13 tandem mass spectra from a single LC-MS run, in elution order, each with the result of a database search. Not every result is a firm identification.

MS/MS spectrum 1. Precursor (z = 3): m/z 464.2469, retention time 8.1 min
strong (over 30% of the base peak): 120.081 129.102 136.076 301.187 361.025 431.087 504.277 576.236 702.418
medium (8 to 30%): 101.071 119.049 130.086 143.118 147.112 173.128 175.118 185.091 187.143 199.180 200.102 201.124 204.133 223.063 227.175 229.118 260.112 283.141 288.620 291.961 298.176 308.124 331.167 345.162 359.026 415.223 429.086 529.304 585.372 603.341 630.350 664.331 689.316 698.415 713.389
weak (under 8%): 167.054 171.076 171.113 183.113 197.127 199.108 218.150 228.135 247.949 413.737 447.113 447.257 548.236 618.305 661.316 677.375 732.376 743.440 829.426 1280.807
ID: [Formyl]-HC[Carbamidomethyl]HLIVVGTQAK 70%
Assignments:
Q immonium: 101.071
y1-H2O: 129.102
y1-NH3: 130.086
y1: 147.112
y2-NH3: 201.124
y2: 218.150
b4²⁺: 288.620
b5²⁺: 345.162
y4: 447.257
y5: 504.277
a4: 548.236
b4: 576.236
y6: 603.341
b5: 689.316
y7: 702.418

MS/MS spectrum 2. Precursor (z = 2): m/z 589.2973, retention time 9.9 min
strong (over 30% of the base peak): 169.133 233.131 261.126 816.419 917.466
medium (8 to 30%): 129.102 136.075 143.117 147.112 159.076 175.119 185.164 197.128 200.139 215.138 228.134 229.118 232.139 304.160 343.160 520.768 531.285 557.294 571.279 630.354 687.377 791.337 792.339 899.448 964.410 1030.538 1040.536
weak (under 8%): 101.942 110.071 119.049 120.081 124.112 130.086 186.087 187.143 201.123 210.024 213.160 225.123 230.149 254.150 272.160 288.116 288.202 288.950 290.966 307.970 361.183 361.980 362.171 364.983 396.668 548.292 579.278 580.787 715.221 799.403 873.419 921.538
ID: M[Oxidation]LTE[Carbamidomethyl]VNIER 70%
Assignments:
y1: 175.119
int. LT-CO: 187.143
b2-CH4SO: 197.128
int. NI-CO: 200.139
int. LT: 215.138
int. NI: 228.134
a2: 233.131
b2: 261.126
int. TE[Carbamidomethyl]: 288.116
y2: 304.160
b3: 362.171
y4: 531.285
precursor-CH4SO²⁺: 557.294
precursor-NH3²⁺: 580.787
y5: 630.354
y6: 816.419
y7-H2O: 899.448
y7: 917.466
y8: 1030.538

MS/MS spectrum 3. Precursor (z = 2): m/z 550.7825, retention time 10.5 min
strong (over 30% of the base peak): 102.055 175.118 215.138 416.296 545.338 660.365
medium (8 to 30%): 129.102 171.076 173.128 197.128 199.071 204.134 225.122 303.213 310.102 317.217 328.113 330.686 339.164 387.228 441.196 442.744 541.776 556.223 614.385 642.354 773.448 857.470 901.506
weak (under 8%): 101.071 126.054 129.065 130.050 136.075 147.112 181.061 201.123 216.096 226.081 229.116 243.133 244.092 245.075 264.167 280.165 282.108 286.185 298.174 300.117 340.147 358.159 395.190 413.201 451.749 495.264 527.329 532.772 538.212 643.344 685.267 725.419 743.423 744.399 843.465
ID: not identified

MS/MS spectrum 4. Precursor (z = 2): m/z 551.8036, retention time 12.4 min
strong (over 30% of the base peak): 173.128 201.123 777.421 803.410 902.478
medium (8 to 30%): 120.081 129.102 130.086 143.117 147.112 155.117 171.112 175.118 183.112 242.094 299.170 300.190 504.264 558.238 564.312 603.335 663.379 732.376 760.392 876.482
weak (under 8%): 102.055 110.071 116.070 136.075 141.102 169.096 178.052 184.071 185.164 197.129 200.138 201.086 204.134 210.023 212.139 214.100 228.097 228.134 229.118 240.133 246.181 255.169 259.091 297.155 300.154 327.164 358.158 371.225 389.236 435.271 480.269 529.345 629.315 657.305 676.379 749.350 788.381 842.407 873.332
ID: SLVAEVDE[Methyl]VK 90%
Calculated monoisotopic mass: 1101.5918 Da
Stretches of unproven order: S1-L2
Assignments:
E immonium: 102.055
y1-H2O: 129.102
y1-NH3: 130.086
int. VA-CO: 143.117
y1: 147.112
int. VA: 171.112
a2: 173.128
b2-H2O: 183.112
int. AE: 201.086
b2: 201.123
int. EV: 229.118
y2: 246.181
int. DE[Methyl]: 259.091
int. VAE: 300.154
b3: 300.190
int. VDE[Methyl]: 358.158
b4: 371.225
y3: 389.236
y4: 504.264
y5: 603.335
y6: 732.376
y7: 803.410
y8: 902.478

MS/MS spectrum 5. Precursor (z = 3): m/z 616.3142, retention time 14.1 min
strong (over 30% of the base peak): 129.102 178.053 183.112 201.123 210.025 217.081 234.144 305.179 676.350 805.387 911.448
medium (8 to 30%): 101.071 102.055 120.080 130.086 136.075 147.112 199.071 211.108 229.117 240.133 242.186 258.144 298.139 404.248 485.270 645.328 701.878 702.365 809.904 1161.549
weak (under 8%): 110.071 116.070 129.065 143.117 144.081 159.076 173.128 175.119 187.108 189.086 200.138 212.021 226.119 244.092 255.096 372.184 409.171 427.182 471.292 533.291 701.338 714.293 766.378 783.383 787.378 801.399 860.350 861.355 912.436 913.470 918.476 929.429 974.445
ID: EVSELKDQIEE[Methyl]EVASK 85%
Calculated monoisotopic mass: 1845.9208 Da
Stretches of unproven order: E1-V2
Assignments:
Q immonium: 101.071
a1: 102.055
y1-H2O: 129.102
y1-NH3: 130.086
y1: 147.112
int. AS: 159.076
int. VS: 187.108
int. SE-CO: 189.086
int. SE-H2O: 199.071
a2: 201.123
b2-H2O: 211.108
int. SE: 217.081
b2: 229.117
y2: 234.144
int. LK: 242.186
int. DQ: 244.092
y5-H2O²⁺: 258.144
b3-H2O: 298.139
y3: 305.179
int. KDQ: 372.184
y4: 404.248
b4-H2O: 427.182
int. LKDQ: 485.270
y5: 533.291
y11²⁺: 645.328
y6: 676.350
y12²⁺: 701.878
y13²⁺: 766.378
b7-H2O: 783.383
y7-H2O: 787.378
b7: 801.399
y7: 805.387
y14²⁺: 809.904
b8-H2O: 911.448
b8-NH3: 912.436
y8: 918.476
y10: 1161.549

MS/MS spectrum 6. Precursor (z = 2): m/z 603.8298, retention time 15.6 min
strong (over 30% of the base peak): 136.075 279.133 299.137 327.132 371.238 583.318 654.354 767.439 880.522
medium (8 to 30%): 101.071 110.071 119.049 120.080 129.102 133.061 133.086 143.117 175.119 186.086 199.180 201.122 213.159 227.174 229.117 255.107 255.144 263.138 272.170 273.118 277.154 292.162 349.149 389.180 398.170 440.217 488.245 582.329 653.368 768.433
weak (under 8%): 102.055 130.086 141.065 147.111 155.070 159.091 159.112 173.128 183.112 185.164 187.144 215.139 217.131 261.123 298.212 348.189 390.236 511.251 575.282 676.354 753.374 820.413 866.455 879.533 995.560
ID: YYLLAPN[Deamidated]VPR 99%
Calculated monoisotopic mass: 1205.6445 Da
Stretches of unproven order: P6-N7
Assignments:
Y immonium: 136.075
y1: 175.119
int. LL-CO: 199.180
int. LL: 227.174
y2-NH3: 255.144
y2: 272.170
int. YL: 277.154
y5²⁺: 292.162
int. LLA: 298.212
a2: 299.137
b2: 327.132
y3: 371.238
int. YLL: 390.236
b3: 440.217
y5: 583.318
y6: 654.354
y7: 767.439
y8: 880.522

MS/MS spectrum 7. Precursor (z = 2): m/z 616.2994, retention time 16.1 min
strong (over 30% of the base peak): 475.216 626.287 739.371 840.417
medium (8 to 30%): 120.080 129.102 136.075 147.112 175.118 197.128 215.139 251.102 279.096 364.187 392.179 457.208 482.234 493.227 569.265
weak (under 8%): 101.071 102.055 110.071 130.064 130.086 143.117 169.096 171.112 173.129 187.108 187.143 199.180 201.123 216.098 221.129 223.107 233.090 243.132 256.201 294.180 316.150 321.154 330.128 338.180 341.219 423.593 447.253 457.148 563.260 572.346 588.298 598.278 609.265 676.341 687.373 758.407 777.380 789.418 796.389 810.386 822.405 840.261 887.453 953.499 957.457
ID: [Formyl]-SYITLGSGSYR 85%
Calculated monoisotopic mass: 1230.5881 Da
Stretches of unproven order: S1-Y2, G8-S9
Assignments:
Y immonium: 136.075
int. LG-CO: 143.117
int. LG: 171.112
y1: 175.118
int. IT-CO: 187.143
int. IT-H2O: 197.128
int. IT: 215.139
a2: 251.102
b2: 279.096
y2-NH3: 321.154
y2: 338.180
a3: 364.187
b3: 392.179
b4-H2O: 475.216
y4: 482.234
b4: 493.227
y5: 569.265
b5-H2O: 588.298
y6-NH3: 609.265
y6: 626.287
y7: 739.371
y8-H2O: 822.405
y8: 840.417
y9: 953.499

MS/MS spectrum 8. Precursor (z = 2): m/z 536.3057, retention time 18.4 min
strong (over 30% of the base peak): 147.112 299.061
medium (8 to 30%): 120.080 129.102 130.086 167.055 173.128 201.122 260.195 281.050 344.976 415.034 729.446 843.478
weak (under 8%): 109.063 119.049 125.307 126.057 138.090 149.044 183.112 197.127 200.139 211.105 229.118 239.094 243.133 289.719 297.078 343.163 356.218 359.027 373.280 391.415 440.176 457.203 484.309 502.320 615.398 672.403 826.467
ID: [Formyl]-SLNNLELIK 70% / S[Formyl]LNNLELIK 15%
Assignments for the leading candidate:
y1-H2O: 129.102
y1-NH3: 130.086
y1: 147.112
a2: 201.122
b2-H2O: 211.105
b2: 229.118
y2: 260.195
b3: 343.163
y6-H2O²⁺: 356.218
y3: 373.280
b4-NH3: 440.176
b4: 457.203
y4-H2O: 484.309
y4: 502.320
y5: 615.398
y6: 729.446
y7-NH3: 826.467
y7: 843.478

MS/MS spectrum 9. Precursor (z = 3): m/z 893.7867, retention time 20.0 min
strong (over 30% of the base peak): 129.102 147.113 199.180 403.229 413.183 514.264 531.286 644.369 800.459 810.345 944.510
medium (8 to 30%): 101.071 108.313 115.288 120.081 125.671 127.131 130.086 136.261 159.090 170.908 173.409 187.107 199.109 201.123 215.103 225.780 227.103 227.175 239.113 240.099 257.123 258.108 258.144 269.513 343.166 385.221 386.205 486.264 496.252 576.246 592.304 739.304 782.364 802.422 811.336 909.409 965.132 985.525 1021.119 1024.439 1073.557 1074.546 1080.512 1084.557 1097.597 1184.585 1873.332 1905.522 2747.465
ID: LLPEWYYAVDVQQEGSGVIQQQK isolated at M+1 90%
Calculated monoisotopic mass: 2677.3388 Da
Stretches of unproven order: P3-Y6, Y7-Q13, G15-S16, G17-V18
Assignments:
Q immonium: 101.071
y1-H2O: 129.102
y1-NH3: 130.086
y1: 147.113
W immonium: 159.090
int. VD-CO: 187.107
int. PE-CO: 199.109
a2: 199.180
int. VD: 215.103
int. PE: 227.103
b2: 227.175
int. QE-H2O: 240.099
int. QQ: 257.123
int. QE: 258.108
y2-NH3: 258.144
y3-H2O: 385.221
y3-NH3: 386.205
y3: 403.229
int. PEW: 413.183
y4-NH3: 514.264
y4: 531.286
int. PEWY: 576.246
y11-H2O²⁺: 592.304
y5: 644.369
int. PEWYY: 739.304
y7: 800.459
b6: 802.422
int. PEWYYA: 810.345
y9: 944.510
y10: 1073.557
y11-NH3: 1184.585

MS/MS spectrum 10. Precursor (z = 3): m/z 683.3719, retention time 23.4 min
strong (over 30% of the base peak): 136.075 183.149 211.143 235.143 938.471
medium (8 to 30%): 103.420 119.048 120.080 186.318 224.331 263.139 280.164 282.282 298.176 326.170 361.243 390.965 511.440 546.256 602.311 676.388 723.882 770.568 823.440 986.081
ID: VYEPLPLSPIDFSIDTIK isolated at M+1 90%
Calculated monoisotopic mass: 2046.0925 Da
Stretches of unproven order: V1-Y2, E3-L5, P6-I10, S13-D15, T16-K18
Assignments:
F immonium: 120.080
Y immonium: 136.075
int. PL-CO: 183.149
int. PL: 211.143
a2: 235.143
b2: 263.139
int. PLS-H2O: 280.164
int. PLS: 298.176
int. PID: 326.170
y3: 361.243
b5: 602.311
y6: 676.388
y7: 823.440
y8: 938.471

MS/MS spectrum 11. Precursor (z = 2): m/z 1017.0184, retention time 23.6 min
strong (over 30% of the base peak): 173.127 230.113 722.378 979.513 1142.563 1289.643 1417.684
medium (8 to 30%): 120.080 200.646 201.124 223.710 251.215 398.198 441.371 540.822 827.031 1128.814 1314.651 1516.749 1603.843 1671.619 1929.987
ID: TVTQSVQFYSAVASEFLR 90%
Calculated monoisotopic mass: 2032.0266 Da
Stretches of unproven order: T1-V2, T3-Q4, S10-V12, A13-R18
Assignments:
F immonium: 120.080
a2: 173.127
b2: 201.124
int. TQ: 230.113
y6: 722.378
y9: 979.513
y10: 1142.563
y11: 1289.643
y12: 1417.684
y13: 1516.749
y14: 1603.843

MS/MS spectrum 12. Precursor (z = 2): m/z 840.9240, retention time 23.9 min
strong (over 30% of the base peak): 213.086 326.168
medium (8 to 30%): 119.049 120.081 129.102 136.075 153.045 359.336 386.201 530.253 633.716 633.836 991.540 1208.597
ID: [Formyl]-SPLFGC[Carbamidomethyl]TLFNIQQK 35%
Assignments:
F immonium: 120.081
y1-H2O: 129.102
b2: 213.086
b3: 326.168
y3-NH3: 386.201
b5: 530.253
y8: 991.540
y10: 1208.597

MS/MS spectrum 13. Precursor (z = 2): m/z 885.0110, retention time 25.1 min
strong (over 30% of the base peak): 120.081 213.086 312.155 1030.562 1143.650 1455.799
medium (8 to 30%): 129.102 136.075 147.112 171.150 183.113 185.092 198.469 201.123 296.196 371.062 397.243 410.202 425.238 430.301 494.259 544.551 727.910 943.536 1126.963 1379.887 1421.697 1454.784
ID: ISIPDVLSGDDLIGILK isolated at M+1 90%
Calculated monoisotopic mass: 1767.0030 Da
Stretches of unproven order: I1-S2, P4-V6, G9-I13, G14-L16
Assignments:
y1-H2O: 129.102
y1: 147.112
b2-H2O: 183.113
b2: 201.123
b3-H2O: 296.196
int. PDV: 312.155
int. IPDV: 425.238
y4: 430.301
y14²⁺: 727.910
y9: 943.536
y10: 1030.562
y11: 1143.650
y14: 1454.784
y14+i: 1455.799

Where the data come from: Organisms in this study: Dictyostelium discoideum and Salmonella enterica subsp. enterica serovar Typhimurium str. 14028S. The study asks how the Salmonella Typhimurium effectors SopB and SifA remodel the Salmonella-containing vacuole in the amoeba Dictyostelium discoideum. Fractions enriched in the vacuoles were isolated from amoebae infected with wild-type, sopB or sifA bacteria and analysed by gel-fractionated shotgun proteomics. The proteins were cleaved with trypsin. Instrument: Q Exactive, HCD.